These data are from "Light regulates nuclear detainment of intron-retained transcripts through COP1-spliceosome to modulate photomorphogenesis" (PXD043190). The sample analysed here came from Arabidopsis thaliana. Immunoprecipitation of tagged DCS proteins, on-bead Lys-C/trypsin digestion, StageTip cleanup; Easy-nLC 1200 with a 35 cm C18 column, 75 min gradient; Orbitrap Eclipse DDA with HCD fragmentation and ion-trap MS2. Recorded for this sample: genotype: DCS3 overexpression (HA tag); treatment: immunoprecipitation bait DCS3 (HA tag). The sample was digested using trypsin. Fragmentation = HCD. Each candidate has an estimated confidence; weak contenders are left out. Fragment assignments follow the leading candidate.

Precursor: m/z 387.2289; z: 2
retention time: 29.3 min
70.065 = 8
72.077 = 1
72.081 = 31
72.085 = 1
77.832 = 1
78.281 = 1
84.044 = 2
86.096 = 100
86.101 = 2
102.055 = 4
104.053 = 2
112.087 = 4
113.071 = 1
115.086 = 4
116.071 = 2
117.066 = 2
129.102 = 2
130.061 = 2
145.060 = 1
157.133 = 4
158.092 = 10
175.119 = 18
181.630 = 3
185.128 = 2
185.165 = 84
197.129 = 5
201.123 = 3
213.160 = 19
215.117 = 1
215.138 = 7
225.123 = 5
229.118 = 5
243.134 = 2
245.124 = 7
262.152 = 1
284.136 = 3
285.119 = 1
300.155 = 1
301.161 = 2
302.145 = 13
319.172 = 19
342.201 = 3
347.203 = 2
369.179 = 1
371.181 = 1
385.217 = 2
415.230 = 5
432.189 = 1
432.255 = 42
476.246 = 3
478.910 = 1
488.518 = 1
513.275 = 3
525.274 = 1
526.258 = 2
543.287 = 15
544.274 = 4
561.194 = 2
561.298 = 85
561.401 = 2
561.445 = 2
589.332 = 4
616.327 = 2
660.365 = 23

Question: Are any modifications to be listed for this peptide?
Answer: No reportable modification.

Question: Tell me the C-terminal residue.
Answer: Arginine, written R.

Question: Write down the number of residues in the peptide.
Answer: It has 7 residues.

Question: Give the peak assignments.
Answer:
* 175.119 = y1
* 262.152 = y2
* 319.172 = y3
* 432.255 = y4
* 561.298 = y5
* 660.365 = y6
* 213.160 = b2
* 342.201 = b3
* 158.092 = y1-NH3
* 245.124 = y2-NH3
* 301.161 = y3-H2O
* 302.145 = y3-NH3
* 415.230 = y4-NH3
* 543.287 = y5-H2O
* 544.274 = y5-NH3
* 185.165 = a2
* 117.066 = int(GS-CO)
* 145.060 = int(GS)
* 201.123 = int(VE-CO)
* 215.138 = int(EL-CO)
* 225.123 = int(EL-H2O)
* 229.118 = int(VE)
* 243.134 = int(EL)
* 300.155 = int(ELG)
* 72.081 = imm. V
* 84.044 = imm. E-H2O
* 86.096 = imm. L/I
* 102.055 = imm. E
* 112.087 = imm. R-NH3

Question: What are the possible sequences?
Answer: LVELGSR
Probability: 99%
Other possibilities: nothing close

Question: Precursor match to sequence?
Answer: The theoretical m/z is 387.2294, which gives an error of -1.4 ppm.

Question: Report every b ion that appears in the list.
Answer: b2 and b3.

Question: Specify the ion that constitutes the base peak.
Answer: At m/z 86.096 the ion is imm. L/I, which denotes the immonium ion of leucine or isoleucine.